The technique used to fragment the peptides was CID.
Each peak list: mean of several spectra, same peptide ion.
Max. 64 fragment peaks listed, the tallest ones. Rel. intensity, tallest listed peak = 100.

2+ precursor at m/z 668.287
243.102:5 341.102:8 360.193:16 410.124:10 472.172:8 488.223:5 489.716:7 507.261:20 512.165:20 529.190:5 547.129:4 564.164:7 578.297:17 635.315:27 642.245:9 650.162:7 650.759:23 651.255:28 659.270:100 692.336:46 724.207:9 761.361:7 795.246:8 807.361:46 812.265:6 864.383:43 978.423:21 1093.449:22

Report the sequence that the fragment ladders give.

Since the precursor at m/z 668.287 has charge 2+, its neutral mass is 1334.559 Da.

The y-ion series, read from the C-terminus, with a start of 19.018 (water plus a proton):
y ion 360.193: +341.175 = a gap (residues unknown)
y ion 507.261: +147.068 = F
y ion 578.297: +71.036 = A
y ion 635.315: +57.018 = G
y ion 692.336: +57.021 = G
y ion 807.361: +115.025 = tentatively D
y ion 864.383: +57.022 = G
y ion 978.423: +114.040 = N
y ion 1093.449: +115.026 = D
Going from the last y ion to the whole peptide (MH+): 242.12 = a gap consistent with E + L/I, or N + Q

Here is the b series, read from the N-terminus and starting from a proton (1.007):
b2 243.102: +242.095 = a gap consistent with N + Q
b4 472.172: +229.070 = a gap consistent with D + N
b5 529.190: +57.018 = G

These singly charged ions give only part of the sequence: <242.095>DNG<115.025>GGAF<341.175>.

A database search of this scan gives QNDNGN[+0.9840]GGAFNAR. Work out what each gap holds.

QN accounts for the 242.095 gap (calc. 242.102).
N[+0.9840] accounts for the 115.025 gap (calc. 115.027).
NAR accounts for the 341.175 gap (calc. 341.181).
The peptide's calculated mass is 1334.560 Da.

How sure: very strong, 99%
Labelled peaks: {"precursor-H2O++": 659.270, "y7": 692.336, "y8": 807.361, "y9": 864.383, "y6": 635.315, "y11": 1093.449, "y10": 978.423, "y4": 507.261, "b5-NH3": 512.165, "y5": 578.297, "y3": 360.193, "b4": 472.172, "b3-NH3": 341.102, "y10++": 489.716, "b9-NH3": 812.265, "b2": 243.102, "b5": 529.190}